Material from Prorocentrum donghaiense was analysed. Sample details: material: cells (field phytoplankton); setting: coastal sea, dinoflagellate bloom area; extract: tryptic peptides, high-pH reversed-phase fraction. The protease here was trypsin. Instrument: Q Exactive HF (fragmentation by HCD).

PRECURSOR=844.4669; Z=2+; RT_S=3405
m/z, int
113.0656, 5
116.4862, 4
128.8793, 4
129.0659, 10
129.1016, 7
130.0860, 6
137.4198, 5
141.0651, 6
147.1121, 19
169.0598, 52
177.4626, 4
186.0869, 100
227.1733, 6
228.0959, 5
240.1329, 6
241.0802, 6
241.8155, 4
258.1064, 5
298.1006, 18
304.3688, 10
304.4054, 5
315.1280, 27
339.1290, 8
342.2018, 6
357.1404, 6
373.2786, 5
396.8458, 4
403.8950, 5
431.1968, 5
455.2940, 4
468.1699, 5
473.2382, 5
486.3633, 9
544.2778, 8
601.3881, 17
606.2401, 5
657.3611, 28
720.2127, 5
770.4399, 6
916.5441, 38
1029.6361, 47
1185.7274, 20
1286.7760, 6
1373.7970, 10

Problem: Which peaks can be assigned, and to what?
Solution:
- y1, 147.1121
- y3, 373.2786
- y4, 486.3633
- y5, 601.3881
- y8, 916.5441
- y9, 1029.6361
- y11, 1185.7274
- y12, 1286.7760
- y13, 1373.7970
- b2, 186.0869
- b3, 315.1280
- y1-H2O, 129.1016
- y1-NH3, 130.0860
- b2-NH3, 169.0598
- b3-NH3, 298.1006
- LL internal, 227.1733
- QE internal, 258.1064
- IDL internal, 342.2018
- AMID internal, 431.1968
- MIDL internal, 473.2382

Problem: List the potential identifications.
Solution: GQESTGVIAMIDLLIK
Assignment confidence: almost certain

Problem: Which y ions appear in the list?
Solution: y1, y3, y4, y5, y8, y9, y11, y12 and y13.

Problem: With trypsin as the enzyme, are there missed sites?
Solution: Zero missed sites.